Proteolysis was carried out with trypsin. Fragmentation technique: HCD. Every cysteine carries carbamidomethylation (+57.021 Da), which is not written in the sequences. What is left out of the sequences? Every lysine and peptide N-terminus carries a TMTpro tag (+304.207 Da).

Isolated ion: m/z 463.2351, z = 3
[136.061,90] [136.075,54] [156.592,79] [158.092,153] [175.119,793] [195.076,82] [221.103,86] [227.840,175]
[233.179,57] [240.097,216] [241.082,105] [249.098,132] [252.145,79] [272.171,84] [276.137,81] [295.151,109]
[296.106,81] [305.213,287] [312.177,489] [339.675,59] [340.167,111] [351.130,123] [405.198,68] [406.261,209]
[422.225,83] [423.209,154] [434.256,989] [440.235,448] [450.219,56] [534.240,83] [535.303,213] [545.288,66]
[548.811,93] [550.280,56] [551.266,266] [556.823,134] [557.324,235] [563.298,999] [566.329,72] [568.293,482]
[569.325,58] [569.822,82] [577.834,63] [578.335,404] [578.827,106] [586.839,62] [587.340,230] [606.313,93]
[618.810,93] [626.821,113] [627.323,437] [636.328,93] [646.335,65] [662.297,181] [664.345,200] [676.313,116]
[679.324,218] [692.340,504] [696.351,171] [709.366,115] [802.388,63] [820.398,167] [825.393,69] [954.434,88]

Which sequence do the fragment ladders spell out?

The precursor appears at m/z 463.2351 with charge 3+; its neutral mass is 1386.683 Da.

The y ions, taken from the C-terminus, build up from water plus a proton (19.018):
y1 175.119: +156.101 = R
y2 312.177: +137.058 = H
y3 440.235: +128.058 = Q
y4 568.293: +128.058 = Q
y5 696.351: +128.058 = Q
y6 825.393: +129.042 = E
y7 954.434: +129.041 = E
Remaining mass between the last y ion and MH+: 433.26 = E with the terminal +304.21

For the b series, read from the N-terminus and start from a proton (1.007):
b1 434.256: +433.249 = E with the terminal +304.21
b2 563.298: +129.042 = E
b3 692.340: +129.042 = E
b4 820.398: +128.058 = Q

Result: EEEQQQHR, 1386.681 Da (calculated).

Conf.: 99%
Labelled peaks: 563.298 is b2, 434.256 is b1, 175.119 is y1, 692.340 is b3, 312.177 is y2, 568.293 is y4, 440.235 is y3, 305.213 is intact tag, 551.266 is y4-NH3, 679.324 is y5-NH3, 535.303 is a2, 406.261 is a1, 664.345 is a3, 696.351 is y5, 820.398 is b4, 423.209 is y3-NH3, 158.092 is y1-NH3, 340.167 is y5-NH3++, 295.151 is y2-NH3, 954.434 is y7, 422.225 is y3-H2O, 276.137 is y4-NH3++, 156.592 is y2++, 825.393 is y6, 545.288 is b2-H2O, 802.388 is b4-H2O, 550.280 is y4-H2O